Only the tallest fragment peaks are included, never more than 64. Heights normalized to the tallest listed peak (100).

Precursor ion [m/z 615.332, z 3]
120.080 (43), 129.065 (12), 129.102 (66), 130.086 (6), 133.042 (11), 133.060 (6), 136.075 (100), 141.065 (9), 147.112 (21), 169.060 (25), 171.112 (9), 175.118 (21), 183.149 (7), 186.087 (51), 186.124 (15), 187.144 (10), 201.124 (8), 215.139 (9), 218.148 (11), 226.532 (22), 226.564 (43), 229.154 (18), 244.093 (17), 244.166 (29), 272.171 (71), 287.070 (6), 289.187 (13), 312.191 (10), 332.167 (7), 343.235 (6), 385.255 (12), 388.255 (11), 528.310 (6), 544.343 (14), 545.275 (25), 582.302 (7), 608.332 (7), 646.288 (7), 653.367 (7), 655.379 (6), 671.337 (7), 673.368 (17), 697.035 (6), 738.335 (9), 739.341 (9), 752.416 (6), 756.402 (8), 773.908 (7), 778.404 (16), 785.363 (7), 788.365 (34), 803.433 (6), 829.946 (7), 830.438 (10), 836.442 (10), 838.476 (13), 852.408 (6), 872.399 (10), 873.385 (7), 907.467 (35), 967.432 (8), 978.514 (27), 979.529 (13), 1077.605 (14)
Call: GQIM(+15.99)LAHVAAYEGVVAAK
Chance of being right: 0.99
PTMs: oxidation on M4
Elemental formula: C82H134N22O24S
Theoretical neutral mass: 1842.9662 Da
Bond coverage: 10 of 17
Protein match: Dihydrolipoyl dehydrogenase (lpdA, A0ABX5QR84)
Taxon: Fervidobacterium changbaicum
Stretches of unproven order: G1-Q2, I3-H7, Y11-E12
Peak labels: 136.075 immonium Y, 129.102 y1-H2O, 186.087 b2, 244.166 y5^2, 978.514 y10, 169.060 b2-NH3, 147.112 y1, 778.404 b15^2, 1077.605 y11, 544.343 y6, 289.187 y3, 218.148 y2, 388.255 y4, 836.442 y8, 201.124 y2-NH3, 829.946 y16^2, 655.379 y7-H2O, 130.086 y1-NH3

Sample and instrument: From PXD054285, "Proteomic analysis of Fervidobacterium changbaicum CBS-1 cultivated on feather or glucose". The specimen is from Fervidobacterium changbaicum. Experimental condition: strain: CBS-1; genome: CP026721. The proteins underwent trypsin digestion. Spectra from Orbitrap Exploris 480.